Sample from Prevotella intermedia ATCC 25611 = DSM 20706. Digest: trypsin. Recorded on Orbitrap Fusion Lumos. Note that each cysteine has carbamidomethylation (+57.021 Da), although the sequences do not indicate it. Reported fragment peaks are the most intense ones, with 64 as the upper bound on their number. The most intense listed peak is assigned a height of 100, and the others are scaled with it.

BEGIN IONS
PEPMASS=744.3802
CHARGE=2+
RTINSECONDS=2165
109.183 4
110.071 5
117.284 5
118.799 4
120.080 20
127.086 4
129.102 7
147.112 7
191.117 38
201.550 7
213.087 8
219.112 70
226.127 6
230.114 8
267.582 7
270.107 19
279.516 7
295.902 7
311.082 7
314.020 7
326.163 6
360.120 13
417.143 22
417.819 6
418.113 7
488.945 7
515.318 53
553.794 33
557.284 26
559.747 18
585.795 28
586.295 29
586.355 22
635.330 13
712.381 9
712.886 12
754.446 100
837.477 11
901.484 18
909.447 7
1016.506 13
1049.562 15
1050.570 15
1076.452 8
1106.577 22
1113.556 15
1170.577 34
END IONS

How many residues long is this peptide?
Length: 15 residues.

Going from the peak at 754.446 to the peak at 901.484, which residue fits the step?
Subtraction gives 147.038, which matches the residue mass of methionine (M) with oxidation (147.035).

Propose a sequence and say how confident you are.
- AFVGPDM[+15.9949]PAAPTGLK 99%

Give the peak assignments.
147.112 [y1]; 515.318 [y5]; 586.355 [y6]; 754.446 [y8]; 901.484 [y9]; 1016.506 [y10]; 1113.556 [y11]; 557.284 [y11^2+]; 1170.577 [y12]; 585.795 [y12^2+]; 635.330 [y13^2+]; 219.112 [b2]; 129.102 [y1-H2O]; 837.477 [y9-CH4SO]; 1049.562 [y11-CH4SO]; 1106.577 [y12-CH4SO]; 553.794 [y12-CH4SO^2+]; 909.447 [b10-CH4SO]; 191.117 [a2]; 712.381 [precursor-CH4SO^2+]; 213.087 [internal PD]; 270.107 [internal GPD]; 360.120 [internal PDM[+15.9949]]; 417.143 [internal GPDM[+15.9949]]; 120.080 [imm F]; 586.295 [y12^2+ 13C]; 712.886 [precursor-CH4SO^2+ 13C]; 1050.570 [y11-CH4SO 13C]